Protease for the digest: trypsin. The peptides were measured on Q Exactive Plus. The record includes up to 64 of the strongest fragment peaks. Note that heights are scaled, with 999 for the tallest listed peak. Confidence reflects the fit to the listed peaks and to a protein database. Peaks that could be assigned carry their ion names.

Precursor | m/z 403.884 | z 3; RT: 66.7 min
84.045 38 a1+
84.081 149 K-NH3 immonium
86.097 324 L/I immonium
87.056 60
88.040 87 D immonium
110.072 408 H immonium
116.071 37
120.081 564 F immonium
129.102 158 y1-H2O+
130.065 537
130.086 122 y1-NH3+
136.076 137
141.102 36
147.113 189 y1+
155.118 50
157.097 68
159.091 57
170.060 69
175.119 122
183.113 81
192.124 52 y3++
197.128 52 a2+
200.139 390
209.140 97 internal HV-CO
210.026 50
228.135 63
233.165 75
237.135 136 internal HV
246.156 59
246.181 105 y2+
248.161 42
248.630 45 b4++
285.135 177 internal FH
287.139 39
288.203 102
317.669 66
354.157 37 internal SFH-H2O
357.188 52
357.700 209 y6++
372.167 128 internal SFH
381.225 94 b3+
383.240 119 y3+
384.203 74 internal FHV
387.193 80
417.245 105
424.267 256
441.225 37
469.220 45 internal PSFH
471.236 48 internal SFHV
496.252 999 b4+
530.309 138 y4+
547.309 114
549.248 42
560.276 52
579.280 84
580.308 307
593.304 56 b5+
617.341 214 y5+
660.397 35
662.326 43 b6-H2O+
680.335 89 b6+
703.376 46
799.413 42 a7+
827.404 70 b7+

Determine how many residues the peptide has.
Length: 10 residues.

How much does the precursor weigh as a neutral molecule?
With 1.00728 as the proton mass, (m/z − 1.00728) × 3 = 1208.630 Da.

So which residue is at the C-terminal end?
Lysine, written K.

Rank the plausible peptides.
1) (pyro)-QIRDPSFHVK | 99%